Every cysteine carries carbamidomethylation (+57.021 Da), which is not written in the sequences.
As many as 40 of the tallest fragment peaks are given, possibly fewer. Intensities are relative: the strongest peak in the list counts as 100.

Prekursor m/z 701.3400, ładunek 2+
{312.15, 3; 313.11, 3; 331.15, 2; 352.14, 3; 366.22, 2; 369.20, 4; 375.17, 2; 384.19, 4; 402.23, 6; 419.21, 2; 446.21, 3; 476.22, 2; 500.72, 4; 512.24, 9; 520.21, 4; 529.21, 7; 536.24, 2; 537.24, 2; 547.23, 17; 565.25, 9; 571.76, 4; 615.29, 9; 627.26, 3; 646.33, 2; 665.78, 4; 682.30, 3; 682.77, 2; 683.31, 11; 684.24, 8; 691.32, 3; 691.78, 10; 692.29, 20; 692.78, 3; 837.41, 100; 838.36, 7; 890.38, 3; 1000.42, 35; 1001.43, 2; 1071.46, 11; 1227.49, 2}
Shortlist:
1. ATSAAYPLDAEHR, high, 99%
Modifications: none
Chemical formula: C60H92N18O21
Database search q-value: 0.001
Order not fixed by the main ion series: P7-L8, A10-E11
Labelled peaks: y7 (837.41), y8 (1000.42), prec-H2O++ (692.29), b6-H2O (547.23), y9 (1071.46), y11++ (615.29), b6 (565.25), y4 (512.24), y7 13C (838.36), b5 (402.23), b5-H2O (384.19), y12++ (665.78), y8++ (500.72), y10++ (571.76), y5 (627.26), y2 (312.15), b9 (890.38), a6 (537.24), y8 13C (1001.43), b12 (1227.49), b4 (331.15)

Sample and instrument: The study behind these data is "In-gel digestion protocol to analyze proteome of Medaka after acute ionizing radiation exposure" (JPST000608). Proteins were cut into peptides with trypsin. Fragment masses are of low resolution, good to about 0.5 m/z.